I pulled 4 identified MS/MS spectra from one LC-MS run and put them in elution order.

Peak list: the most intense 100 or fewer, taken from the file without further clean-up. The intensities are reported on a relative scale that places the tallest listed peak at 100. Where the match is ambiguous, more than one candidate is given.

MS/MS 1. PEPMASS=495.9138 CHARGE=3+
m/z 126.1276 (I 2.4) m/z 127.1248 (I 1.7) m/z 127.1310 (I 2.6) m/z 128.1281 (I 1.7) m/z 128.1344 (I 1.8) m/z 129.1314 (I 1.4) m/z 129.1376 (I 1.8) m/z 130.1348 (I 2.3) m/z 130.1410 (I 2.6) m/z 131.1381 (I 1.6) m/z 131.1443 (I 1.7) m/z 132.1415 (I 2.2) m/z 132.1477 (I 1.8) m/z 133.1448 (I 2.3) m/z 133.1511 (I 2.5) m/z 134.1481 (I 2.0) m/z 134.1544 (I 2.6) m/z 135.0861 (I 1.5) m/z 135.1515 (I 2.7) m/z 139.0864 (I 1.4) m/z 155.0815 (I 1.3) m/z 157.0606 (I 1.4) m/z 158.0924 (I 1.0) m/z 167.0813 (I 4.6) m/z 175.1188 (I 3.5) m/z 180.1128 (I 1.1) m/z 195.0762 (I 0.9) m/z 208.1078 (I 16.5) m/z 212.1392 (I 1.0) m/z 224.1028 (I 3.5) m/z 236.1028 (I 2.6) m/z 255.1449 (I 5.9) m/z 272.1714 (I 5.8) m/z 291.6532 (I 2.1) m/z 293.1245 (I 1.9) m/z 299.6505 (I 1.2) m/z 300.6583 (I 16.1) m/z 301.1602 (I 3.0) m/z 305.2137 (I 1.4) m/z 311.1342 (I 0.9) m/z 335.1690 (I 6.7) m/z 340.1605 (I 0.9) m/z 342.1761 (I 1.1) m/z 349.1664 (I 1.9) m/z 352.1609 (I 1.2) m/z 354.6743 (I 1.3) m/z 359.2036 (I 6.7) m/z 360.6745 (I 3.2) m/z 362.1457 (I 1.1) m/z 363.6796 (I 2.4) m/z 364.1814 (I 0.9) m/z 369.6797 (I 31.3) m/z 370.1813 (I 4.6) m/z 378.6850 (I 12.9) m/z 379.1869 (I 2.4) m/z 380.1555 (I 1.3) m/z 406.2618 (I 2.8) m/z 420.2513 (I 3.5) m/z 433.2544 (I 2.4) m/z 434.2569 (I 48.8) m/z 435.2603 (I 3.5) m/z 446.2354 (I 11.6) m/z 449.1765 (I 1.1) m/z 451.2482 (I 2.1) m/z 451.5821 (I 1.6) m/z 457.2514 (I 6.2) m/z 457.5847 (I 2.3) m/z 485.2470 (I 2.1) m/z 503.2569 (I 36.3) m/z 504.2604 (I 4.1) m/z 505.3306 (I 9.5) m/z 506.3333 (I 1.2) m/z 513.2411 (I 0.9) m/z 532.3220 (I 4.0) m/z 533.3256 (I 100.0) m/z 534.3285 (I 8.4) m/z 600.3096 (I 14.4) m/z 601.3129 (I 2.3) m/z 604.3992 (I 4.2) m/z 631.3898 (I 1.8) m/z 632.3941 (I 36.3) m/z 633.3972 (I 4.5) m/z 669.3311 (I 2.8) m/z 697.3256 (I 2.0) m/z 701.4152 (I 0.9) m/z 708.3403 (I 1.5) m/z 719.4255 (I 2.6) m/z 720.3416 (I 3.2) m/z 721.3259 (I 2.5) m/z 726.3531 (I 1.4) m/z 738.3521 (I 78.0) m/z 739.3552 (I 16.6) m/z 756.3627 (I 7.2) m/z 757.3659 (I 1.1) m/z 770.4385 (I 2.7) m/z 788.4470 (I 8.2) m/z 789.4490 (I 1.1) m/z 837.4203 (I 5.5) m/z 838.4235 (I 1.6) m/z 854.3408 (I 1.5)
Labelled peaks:
175.1188 → y1 +R
272.1714 → y2 +P
359.2036 → y3 +S
446.2354 → y4 +S
503.2569 → y5 +G
600.3096 → y6 +P
300.6583 → y6²⁺
854.3408 → y8 +SS(+79.97)
434.2569 → b1 +(+304.21)-E
533.3256 → b2 +V
632.3941 → b3 +V
719.4255 → b4 +S
158.0924 → y1-NH3
255.1449 → y2-NH3
342.1761 → y3-NH3
485.2470 → y5-H2O
291.6532 → y6-H2O²⁺
669.3311 → y7-H3PO4
335.1690 → y7-H3PO4²⁺
756.3627 → y8-H3PO4
378.6850 → y8-H3PO4²⁺
701.4152 → b4-H2O
788.4470 → b5-H3PO4
406.2618 → a1
505.3306 → a2
604.3992 → a3
155.0815 → internal-PG
305.2137 → cleaved tag
126.1276 → reporter
127.1248 → reporter
127.1310 → reporter
128.1281 → reporter
128.1344 → reporter
129.1314 → reporter
129.1376 → reporter
130.1348 → reporter
130.1410 → reporter
131.1381 → reporter
131.1443 → reporter
132.1415 → reporter
132.1477 → reporter
133.1448 → reporter
133.1511 → reporter
134.1481 → reporter
134.1544 → reporter
135.1515 → reporter
301.1602 → y6²⁺ isotope
379.1869 → y8-H3PO4²⁺ isotope
435.2603 → b1 isotope
504.2604 → y5 isotope
506.3333 → a2 isotope
534.3285 → b2 isotope
601.3129 → y6 isotope
633.3972 → b3 isotope
757.3659 → y8-H3PO4 isotope
789.4490 → b5-H3PO4 isotope
Putative peptide: (+304.21)-EVVSS(+79.97)PGSSPR - 99%

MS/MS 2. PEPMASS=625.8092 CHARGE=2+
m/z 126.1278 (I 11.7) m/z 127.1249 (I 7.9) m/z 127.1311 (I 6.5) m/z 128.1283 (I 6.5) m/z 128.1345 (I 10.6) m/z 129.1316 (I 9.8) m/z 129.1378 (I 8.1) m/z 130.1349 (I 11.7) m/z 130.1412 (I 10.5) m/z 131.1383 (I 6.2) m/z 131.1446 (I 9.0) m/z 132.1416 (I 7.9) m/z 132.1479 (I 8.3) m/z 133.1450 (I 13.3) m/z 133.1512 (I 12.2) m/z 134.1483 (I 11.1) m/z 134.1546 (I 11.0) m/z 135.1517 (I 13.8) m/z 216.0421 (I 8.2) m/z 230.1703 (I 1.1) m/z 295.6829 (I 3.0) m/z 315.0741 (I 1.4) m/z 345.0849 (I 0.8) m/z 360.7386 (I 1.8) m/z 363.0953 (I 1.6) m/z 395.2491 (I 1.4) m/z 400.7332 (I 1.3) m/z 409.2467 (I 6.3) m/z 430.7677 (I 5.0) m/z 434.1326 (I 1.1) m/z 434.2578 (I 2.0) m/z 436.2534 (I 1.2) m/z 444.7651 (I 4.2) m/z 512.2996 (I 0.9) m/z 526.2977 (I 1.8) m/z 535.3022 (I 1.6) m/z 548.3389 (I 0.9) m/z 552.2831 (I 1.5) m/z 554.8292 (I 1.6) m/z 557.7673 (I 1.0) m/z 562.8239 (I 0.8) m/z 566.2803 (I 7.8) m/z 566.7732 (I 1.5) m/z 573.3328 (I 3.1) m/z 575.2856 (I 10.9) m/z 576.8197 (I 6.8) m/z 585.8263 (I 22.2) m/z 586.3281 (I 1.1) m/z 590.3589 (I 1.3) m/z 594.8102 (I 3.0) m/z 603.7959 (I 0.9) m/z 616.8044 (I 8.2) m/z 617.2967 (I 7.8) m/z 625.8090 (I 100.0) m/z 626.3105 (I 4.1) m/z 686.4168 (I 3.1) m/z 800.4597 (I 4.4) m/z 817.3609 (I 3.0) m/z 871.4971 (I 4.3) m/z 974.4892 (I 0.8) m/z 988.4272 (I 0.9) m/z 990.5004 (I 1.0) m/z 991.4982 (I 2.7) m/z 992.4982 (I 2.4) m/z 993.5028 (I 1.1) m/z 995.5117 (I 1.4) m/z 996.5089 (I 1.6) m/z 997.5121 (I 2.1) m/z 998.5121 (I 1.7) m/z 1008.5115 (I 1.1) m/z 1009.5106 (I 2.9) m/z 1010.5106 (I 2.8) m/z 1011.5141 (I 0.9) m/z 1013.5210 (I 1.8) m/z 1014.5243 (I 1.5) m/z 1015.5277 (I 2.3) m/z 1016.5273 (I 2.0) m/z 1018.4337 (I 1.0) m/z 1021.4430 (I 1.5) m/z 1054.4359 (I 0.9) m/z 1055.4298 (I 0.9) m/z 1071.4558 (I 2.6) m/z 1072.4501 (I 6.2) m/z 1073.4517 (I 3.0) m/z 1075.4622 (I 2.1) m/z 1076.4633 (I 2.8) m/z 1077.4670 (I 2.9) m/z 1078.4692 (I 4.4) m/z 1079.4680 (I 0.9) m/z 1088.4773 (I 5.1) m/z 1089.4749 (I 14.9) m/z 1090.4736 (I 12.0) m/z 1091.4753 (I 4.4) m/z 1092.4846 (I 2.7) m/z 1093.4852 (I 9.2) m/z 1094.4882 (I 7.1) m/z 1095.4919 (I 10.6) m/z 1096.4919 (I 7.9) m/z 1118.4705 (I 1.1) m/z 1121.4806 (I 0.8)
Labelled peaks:
363.0953 → y2 +Y(+79.97)T
434.1326 → y3 +A
817.3609 → y6 +RLN
434.2578 → b1 +(+304.21)-E
590.3589 → b2 +R
409.2467 → b4²⁺ +LN
444.7651 → b5²⁺ +A
566.2803 → b6²⁺ +Y(+79.97)
345.0849 → y2-H2O
573.3328 → b2-NH3
686.4168 → b3-NH3
800.4597 → b4-NH3
400.7332 → b4-NH3²⁺
871.4971 → b5-NH3
436.2534 → b5-NH3²⁺
557.7673 → b6-NH3²⁺
576.8197 → p-H3PO4²⁺
616.8044 → p-H2O²⁺
617.2967 → p-NH3²⁺
625.8090 → p²⁺
216.0421 → imm Y(ph)
126.1278 → reporter
127.1249 → reporter
127.1311 → reporter
128.1283 → reporter
128.1345 → reporter
129.1316 → reporter
129.1378 → reporter
130.1349 → reporter
130.1412 → reporter
131.1383 → reporter
131.1446 → reporter
132.1416 → reporter
132.1479 → reporter
133.1450 → reporter
133.1512 → reporter
134.1483 → reporter
134.1546 → reporter
135.1517 → reporter
626.3105 → p²⁺ isotope
Putative peptide: (+304.21)-ERLNAY(+79.97)T - 99%

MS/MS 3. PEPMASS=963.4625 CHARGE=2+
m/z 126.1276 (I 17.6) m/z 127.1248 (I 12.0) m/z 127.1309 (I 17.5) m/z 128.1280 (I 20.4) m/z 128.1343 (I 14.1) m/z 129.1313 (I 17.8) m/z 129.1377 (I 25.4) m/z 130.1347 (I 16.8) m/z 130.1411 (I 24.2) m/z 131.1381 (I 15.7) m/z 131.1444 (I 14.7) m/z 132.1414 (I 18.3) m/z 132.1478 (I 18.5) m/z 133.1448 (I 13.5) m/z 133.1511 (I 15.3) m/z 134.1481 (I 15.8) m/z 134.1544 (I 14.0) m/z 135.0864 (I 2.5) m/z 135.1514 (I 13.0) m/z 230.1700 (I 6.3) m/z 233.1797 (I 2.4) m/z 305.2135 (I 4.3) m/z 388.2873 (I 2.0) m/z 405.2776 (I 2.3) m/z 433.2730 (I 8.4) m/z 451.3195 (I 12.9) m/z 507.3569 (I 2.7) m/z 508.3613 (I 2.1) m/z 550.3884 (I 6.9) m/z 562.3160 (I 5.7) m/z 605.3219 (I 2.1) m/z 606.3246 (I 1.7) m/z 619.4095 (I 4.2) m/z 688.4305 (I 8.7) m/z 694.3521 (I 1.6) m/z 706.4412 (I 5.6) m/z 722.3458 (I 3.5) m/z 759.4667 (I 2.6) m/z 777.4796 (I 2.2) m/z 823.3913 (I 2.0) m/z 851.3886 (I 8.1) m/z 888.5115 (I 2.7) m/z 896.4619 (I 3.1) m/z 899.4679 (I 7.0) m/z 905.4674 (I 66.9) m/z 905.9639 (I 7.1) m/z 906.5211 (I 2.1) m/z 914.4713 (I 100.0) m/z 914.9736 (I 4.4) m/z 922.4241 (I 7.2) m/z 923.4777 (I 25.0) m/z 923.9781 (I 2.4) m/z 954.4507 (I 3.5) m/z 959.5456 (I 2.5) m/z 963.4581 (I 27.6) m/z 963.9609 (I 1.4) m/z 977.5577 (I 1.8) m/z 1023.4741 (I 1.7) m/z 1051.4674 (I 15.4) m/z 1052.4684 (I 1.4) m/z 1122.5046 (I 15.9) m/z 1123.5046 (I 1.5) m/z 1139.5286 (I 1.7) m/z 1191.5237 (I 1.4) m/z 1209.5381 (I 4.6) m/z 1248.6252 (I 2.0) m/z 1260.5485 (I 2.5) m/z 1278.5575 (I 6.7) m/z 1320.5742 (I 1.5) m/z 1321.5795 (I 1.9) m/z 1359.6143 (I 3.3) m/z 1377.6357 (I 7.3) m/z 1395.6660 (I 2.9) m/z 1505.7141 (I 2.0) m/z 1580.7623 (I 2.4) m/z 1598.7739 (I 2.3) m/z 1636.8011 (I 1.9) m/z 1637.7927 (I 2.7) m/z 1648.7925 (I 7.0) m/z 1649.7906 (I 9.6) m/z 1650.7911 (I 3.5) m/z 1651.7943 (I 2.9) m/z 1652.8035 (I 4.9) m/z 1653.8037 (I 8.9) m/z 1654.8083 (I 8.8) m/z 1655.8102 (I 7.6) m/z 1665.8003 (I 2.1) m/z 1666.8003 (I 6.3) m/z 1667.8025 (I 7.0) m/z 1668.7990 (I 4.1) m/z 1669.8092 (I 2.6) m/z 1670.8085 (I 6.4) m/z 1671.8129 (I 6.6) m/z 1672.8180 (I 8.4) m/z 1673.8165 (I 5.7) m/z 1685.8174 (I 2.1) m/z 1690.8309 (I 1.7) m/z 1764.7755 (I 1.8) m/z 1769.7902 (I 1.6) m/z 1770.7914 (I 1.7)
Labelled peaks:
451.3195 → y1 +K(+304.21)
550.3884 → y2 +V
433.2730 → b1 +(+304.21)-Q
562.3160 → b2 +E
722.3458 → b3 +C(+57.02)
851.3886 → b4 +E
922.4241 → b5 +A
1051.4674 → b6 +E
1122.5046 → b7 +A
1209.5381 → b8 +S
619.4095 → y3-H3PO4
706.4412 → y4-H3PO4
777.4796 → y5-H3PO4
906.5211 → y6-H3PO4
977.5577 → y7-H3PO4
1395.6660 → y10-H3PO4
1191.5237 → b8-H2O
1278.5575 → b9-H3PO4
1377.6357 → b10-H3PO4
405.2776 → a1
694.3521 → a3
823.3913 → a4
1023.4741 → a6
914.4713 → p-H3PO4²⁺
954.4507 → p-H2O²⁺
963.4581 → p²⁺
305.2135 → cleaved tag
126.1276 → reporter
127.1248 → reporter
127.1309 → reporter
128.1280 → reporter
128.1343 → reporter
129.1313 → reporter
129.1377 → reporter
130.1347 → reporter
130.1411 → reporter
131.1381 → reporter
131.1444 → reporter
132.1414 → reporter
132.1478 → reporter
133.1448 → reporter
133.1511 → reporter
134.1481 → reporter
134.1544 → reporter
135.1514 → reporter
914.9736 → p-H3PO4²⁺ isotope
963.9609 → p²⁺ isotope
1052.4684 → b6 isotope
1123.5046 → b7 isotope
Putative peptide: (+304.21)-QEC(+57.02)EAEASS(+79.97)VK(+304.21) - 98%

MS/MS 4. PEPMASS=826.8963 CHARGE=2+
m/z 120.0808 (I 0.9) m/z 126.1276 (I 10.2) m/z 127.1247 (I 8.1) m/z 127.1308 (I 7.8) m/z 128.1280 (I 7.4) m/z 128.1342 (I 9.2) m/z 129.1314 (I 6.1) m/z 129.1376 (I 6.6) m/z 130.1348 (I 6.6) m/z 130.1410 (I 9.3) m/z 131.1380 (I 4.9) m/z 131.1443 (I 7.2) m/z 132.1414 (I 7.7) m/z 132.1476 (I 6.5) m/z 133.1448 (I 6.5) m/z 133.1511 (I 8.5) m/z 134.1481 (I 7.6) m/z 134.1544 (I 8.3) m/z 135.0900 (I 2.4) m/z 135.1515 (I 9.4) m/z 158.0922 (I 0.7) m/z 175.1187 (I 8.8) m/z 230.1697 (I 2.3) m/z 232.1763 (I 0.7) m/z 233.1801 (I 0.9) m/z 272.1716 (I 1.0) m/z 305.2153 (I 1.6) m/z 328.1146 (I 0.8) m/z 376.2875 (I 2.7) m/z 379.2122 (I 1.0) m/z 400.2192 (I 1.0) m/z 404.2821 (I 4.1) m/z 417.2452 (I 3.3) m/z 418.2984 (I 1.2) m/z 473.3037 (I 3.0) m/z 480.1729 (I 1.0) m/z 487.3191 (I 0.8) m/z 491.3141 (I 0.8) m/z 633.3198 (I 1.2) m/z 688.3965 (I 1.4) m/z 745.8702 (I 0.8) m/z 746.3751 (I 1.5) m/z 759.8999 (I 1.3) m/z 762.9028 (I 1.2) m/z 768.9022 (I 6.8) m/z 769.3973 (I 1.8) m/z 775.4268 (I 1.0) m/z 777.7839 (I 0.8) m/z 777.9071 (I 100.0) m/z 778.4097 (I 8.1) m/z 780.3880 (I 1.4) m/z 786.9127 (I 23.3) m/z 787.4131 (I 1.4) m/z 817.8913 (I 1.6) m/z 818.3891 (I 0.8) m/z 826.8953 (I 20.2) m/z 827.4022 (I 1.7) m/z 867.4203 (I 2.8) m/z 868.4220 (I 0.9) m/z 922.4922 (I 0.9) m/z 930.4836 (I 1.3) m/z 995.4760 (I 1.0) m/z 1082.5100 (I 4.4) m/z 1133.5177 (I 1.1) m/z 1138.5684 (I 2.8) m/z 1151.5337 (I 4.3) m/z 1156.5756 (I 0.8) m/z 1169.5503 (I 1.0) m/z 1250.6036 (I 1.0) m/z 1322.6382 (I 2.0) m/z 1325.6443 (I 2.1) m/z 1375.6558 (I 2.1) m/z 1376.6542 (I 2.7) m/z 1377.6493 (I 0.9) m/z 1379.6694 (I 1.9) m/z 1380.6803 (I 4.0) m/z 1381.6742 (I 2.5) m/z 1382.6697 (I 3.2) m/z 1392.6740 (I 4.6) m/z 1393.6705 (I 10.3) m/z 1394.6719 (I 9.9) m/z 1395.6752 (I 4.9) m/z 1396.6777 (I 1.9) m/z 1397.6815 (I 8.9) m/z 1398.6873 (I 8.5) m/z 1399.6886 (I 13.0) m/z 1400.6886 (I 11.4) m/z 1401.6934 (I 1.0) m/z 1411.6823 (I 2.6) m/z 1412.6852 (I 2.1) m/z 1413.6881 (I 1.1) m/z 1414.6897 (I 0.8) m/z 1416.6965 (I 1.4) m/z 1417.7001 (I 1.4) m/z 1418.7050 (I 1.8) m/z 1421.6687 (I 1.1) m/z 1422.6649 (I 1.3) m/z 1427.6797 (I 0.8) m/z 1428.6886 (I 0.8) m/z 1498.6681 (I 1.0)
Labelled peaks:
175.1187 → y1 +R
417.2452 → y3 +IE
633.3198 → y5 +SE
780.3880 → y6 +F
867.4203 → y7 +S
995.4760 → y8 +Q
1082.5100 → y9 +S
404.2821 → b1 +(+304.21)-V
158.0922 → y1-NH3
400.2192 → y3-NH3
1151.5337 → y10-H3PO4
473.3037 → b2-H3PO4
688.3965 → b4-H3PO4
775.4268 → b5-H3PO4
922.4922 → b6-H3PO4
1138.5684 → b8-H3PO4
376.2875 → a1
777.9071 → p-H3PO4²⁺
817.8913 → p-H2O²⁺
826.8953 → p²⁺
120.0808 → imm F
305.2153 → cleaved tag
126.1276 → reporter
127.1247 → reporter
127.1308 → reporter
128.1280 → reporter
128.1342 → reporter
129.1314 → reporter
129.1376 → reporter
130.1348 → reporter
130.1410 → reporter
131.1380 → reporter
131.1443 → reporter
132.1414 → reporter
132.1476 → reporter
133.1448 → reporter
133.1511 → reporter
134.1481 → reporter
134.1544 → reporter
135.1515 → reporter
778.4097 → p-H3PO4²⁺ isotope
818.3891 → p-H2O²⁺ isotope
827.4022 → p²⁺ isotope
868.4220 → y7 isotope
Putative peptide: (+304.21)-VS(+79.97)SQSFSEIER - 98%

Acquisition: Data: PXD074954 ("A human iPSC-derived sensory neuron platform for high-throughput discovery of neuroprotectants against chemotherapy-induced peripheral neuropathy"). The biological material was derived from Homo sapiens. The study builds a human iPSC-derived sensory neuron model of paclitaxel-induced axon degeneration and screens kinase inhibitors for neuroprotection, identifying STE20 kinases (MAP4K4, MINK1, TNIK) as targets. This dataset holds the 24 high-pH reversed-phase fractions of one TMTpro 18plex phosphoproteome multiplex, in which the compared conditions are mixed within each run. Conditions of this sample: run type: fraction series; extract: Fe-NTA phosphopeptide enrichment; fraction: 19. Digestion enzyme: trypsin. Fragmentation was carried out by HCD, with Orbitrap Ascend as the instrument.